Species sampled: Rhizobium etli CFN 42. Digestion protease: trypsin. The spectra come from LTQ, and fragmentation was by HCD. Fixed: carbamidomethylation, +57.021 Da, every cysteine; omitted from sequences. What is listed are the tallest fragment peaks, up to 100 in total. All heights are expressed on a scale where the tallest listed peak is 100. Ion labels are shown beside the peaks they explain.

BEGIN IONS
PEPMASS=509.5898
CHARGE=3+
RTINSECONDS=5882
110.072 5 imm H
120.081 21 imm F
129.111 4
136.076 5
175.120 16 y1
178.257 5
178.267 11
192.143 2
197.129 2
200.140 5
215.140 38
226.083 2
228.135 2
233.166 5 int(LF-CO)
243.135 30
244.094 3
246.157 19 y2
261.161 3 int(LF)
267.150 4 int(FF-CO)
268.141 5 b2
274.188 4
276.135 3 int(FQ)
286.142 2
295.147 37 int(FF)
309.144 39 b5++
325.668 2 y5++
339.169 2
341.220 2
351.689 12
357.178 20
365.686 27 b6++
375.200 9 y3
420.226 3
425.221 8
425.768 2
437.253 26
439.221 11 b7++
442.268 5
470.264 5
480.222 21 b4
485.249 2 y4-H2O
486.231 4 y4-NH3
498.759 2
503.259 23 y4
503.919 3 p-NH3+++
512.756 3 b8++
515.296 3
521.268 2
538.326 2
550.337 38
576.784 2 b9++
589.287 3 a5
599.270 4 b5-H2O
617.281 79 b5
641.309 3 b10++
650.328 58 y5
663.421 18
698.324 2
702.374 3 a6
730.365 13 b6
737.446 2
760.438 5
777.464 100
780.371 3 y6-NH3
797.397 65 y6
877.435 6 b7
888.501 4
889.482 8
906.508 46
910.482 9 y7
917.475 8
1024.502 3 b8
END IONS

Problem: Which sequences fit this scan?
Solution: [Gln->pyro-Glu]-QRPDHLFFQEAR (very strong, 99%)
Looks chimeric with: IENLIYVR, charge 2, m/z 510.30; its peaks: b2 243.135, y2 274.188, b3 357.178, y3 437.253, b4 470.264, y4 550.337, y5 663.421, y6 777.464, y7 906.508